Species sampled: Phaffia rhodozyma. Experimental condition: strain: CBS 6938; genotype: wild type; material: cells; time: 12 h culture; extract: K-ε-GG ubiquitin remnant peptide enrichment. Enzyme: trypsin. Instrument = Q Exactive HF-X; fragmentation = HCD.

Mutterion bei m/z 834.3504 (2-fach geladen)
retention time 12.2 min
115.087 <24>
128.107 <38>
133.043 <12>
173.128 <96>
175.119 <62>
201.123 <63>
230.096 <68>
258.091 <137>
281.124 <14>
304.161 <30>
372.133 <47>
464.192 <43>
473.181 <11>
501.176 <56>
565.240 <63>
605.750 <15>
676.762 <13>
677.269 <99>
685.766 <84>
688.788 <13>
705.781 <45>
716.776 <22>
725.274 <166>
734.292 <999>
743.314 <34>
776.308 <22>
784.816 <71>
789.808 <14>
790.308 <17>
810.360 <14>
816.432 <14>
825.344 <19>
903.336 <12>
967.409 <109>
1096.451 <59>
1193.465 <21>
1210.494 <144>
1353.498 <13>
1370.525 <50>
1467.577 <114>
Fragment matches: 175.119 -> y1+, 304.161 -> y2+, 464.192 -> y3+, 565.240 -> y4+, 725.274 -> y5+, 967.409 -> y6+, 1096.451 -> y7+, 1210.494 -> y8+, 605.750 -> y8++, 1370.525 -> y9+, 685.766 -> y9++, 1467.577 -> y10+, 734.292 -> y10++, 784.816 -> y11++, 201.123 -> b2+, 1193.465 -> y8-NH3+, 1353.498 -> y9-NH3+, 676.762 -> y9-H2O++, 776.308 -> y11-NH3++, 173.128 -> a2+, 825.344 -> precursor-H2O++, 230.096 -> int(PC(cam)-CO), 258.091 -> int(PC(cam)), 372.133 -> int(PC(cam)N), 473.181 -> int(TPC(cam)N), 501.176 -> int(PC(cam)NE), 743.314 -> int(PC(cam)NEK(gg)), 133.043 -> imm(C(cam))
Rank 1: VTPC(cam)NEK(gg)C(cam)TC(cam)ER (0.99)
Mods: carbamidomethylation on C4, a diglycine remnant of ubiquitin on K7, carbamidomethylation on C8 and carbamidomethylation on C10
Elemental formula: C63H106N22O25S3
Intensity explained: 89%
Backbone bonds with an ion: 11 of 11
Protein match: Uncharacterized protein (A0A0F7SS99)
Organism: Phaffia rhodozyma